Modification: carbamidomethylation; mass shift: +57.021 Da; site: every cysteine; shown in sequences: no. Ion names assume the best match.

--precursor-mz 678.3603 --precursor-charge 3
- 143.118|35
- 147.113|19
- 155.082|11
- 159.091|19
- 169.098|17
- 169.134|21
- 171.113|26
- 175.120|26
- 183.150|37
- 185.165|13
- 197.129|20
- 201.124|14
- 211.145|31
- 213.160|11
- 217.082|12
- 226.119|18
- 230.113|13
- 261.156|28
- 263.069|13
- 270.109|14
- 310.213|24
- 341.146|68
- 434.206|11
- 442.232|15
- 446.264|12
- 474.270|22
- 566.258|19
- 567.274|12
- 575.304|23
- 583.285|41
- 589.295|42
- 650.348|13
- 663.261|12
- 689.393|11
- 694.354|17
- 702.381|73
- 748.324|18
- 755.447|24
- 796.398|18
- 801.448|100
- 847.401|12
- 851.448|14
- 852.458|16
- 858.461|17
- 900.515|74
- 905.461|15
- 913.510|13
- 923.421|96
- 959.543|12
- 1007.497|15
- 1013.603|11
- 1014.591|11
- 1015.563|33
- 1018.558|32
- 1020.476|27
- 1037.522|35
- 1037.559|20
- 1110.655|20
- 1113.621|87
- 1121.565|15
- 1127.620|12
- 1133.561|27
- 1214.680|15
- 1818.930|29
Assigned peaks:
y1+: 147.113
y2+: 261.156
y4+: 474.270
y5+: 589.295
y6+: 702.381
y7+: 801.448
y8+: 900.515
y9+: 1013.603
y10+: 1110.655
b6+: 583.285
b10+: 923.421
b11+: 1020.476
b12+: 1133.561
b3-NH3+: 341.146
b6-NH3+: 566.258
GP internal: 155.082
PA internal: 169.098
PL-CO internal: 183.150
LV-CO internal: 185.165
PL internal: 211.145
LV internal: 213.160
GPA internal: 226.119
GDP internal: 270.109
PLV internal: 310.213
VLDN internal: 442.232
Sequences that fit:
* NDKGPAPAGDPLVVLDNVNK, probability 99%
Modified residues: none
Monoisotopic mass: 2032.0589 Da
Error: +0.1 ppm
Share of listed intensity explained: 53%
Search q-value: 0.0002
Source protein: Glutamine transport ATP-binding protein GlnQ (glnQ4, A0ABY3YYH6)
Residues: 9-28
Taxon: Streptomyces rimosus
Neutral mass: 2032.059 Da
Order not fixed by the main ion series: N1-A6, P7-D10, N17-V18

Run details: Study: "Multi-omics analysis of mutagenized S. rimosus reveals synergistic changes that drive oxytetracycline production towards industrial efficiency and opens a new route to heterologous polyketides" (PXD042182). Taxonomy: Streptomyces rimosus subsp. rimosus. Proteolytic enzyme: trypsin. Acquisition was done on Q Exactive HF. Fragments with a clear isotope pattern were recalculated as singly charged ions.